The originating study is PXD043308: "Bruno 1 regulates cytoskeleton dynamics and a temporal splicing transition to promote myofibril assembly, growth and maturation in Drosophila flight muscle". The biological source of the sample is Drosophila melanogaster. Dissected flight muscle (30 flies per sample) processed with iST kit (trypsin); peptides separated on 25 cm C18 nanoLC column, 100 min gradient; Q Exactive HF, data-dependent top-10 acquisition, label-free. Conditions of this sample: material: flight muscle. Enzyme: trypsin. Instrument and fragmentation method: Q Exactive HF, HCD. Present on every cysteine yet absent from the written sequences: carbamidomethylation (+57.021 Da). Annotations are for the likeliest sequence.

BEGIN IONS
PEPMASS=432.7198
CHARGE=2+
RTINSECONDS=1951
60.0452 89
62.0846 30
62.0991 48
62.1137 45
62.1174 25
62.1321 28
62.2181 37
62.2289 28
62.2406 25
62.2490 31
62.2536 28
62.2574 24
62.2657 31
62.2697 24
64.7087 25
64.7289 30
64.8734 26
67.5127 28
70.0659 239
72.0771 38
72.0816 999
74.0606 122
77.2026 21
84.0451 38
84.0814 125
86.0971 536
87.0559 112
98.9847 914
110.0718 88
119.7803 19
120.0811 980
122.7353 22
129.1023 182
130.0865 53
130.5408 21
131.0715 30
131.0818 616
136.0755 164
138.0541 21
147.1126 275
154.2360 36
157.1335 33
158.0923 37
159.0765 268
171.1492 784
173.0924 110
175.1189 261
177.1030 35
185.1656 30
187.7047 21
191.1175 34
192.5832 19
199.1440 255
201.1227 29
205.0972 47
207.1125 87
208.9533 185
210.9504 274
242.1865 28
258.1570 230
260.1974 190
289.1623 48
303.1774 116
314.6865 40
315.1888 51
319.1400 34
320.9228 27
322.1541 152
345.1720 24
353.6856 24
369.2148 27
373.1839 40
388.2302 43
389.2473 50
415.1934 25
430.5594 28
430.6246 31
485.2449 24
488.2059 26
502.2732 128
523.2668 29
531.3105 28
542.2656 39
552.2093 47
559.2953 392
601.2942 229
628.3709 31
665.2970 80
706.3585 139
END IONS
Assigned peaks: y1+ at 175.1189, y2+ at 289.1623, y3+ at 388.2302, y4+ at 502.2732, y5+ at 559.2953, y6+ at 706.3585, y6++ at 353.6856, b2+ at 159.0765, y1-NH3+ at 158.0923, y4-NH3+ at 485.2449, y5-NH3+ at 542.2656, y6-NH3++ at 345.1720, a1+ at 60.0452, a2+ at 131.0818, int. FGN at 319.1400, immonium V at 72.0816, immonium N at 87.0559, immonium F at 120.0811
Peptide: SAFGNVNR, 99%
Mods: none
Chemical formula: C36H57N13O12
Calculated monoisotopic mass: 863.4250 Da
Protein: Elongation factor 1-gamma (eEF1gamma, Q9NJH0)
Residues the ladder does not order: S1-A2